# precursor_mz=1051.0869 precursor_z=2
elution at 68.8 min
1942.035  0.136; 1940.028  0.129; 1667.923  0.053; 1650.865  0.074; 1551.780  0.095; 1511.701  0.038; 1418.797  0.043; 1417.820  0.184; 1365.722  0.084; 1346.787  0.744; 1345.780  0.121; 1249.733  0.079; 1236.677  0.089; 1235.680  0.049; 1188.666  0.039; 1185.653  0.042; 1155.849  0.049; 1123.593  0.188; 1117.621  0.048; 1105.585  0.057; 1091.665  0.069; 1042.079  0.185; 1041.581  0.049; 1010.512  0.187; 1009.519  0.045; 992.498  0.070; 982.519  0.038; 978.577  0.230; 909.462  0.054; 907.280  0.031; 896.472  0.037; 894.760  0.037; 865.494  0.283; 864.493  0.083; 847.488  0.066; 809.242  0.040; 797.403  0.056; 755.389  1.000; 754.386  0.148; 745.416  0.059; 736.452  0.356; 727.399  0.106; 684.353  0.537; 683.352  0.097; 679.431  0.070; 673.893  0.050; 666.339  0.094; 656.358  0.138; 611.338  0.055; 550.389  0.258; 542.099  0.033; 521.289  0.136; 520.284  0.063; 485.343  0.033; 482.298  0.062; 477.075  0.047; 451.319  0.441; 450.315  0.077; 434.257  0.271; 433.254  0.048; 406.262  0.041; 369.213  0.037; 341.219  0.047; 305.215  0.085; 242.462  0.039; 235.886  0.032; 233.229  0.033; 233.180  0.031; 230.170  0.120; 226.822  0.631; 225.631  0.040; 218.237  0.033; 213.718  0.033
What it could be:
- [TMTpro]-ESYAPGTIIEGEVK[TMTpro] | 99%
Cleavages seen: 13 of 13 | From protein: Small ribosomal subunit protein bS1 (rpsA, Q6MP05) | Protein positions: 392-405 | Measured neutral mass: 2100.159 Da
Assigned peaks:
ion	m/z
b4	755.389
y10	1346.787
b3	684.353
y1	451.319
y4	736.452
y5	865.494
b1	434.257
y2	550.389
y6	978.577
b8	1123.593
b7	1010.512
precursor-H2O^2	1042.079
y11	1417.820
a3	656.358
b2	521.289
a4	727.399
b12	1551.780
b3-H2O	666.339
b9	1236.677
intact tag	305.215
b10	1365.722
y9	1249.733
b13	1650.865
b7-H2O	992.498
y3	679.431
y7	1091.665
y5-H2O	847.488
internal-PGTII	482.298
b8-H2O	1105.585
internal-PGTIIE	611.338
b6	909.462
y13	1667.923
y10^2	673.893
a1	406.262
a7	982.519
internal-PGTI	369.213

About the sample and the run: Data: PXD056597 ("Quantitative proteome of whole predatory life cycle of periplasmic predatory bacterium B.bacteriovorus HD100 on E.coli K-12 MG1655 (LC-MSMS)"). Sample organism: Bdellovibrio bacteriovorus HD100. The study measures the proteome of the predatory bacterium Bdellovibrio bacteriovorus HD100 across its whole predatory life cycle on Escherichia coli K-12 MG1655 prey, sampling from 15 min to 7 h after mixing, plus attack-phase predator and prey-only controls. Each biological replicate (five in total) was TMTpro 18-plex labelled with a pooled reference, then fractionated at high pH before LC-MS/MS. Sample conditions: strain: HD100 and K-12 MG1655; material: cell pellet; genotype: wild type; medium: Ca/HEPES buffer. Cleavage enzyme: trypsin. MS/MS acquired on Orbitrap Fusion Lumos.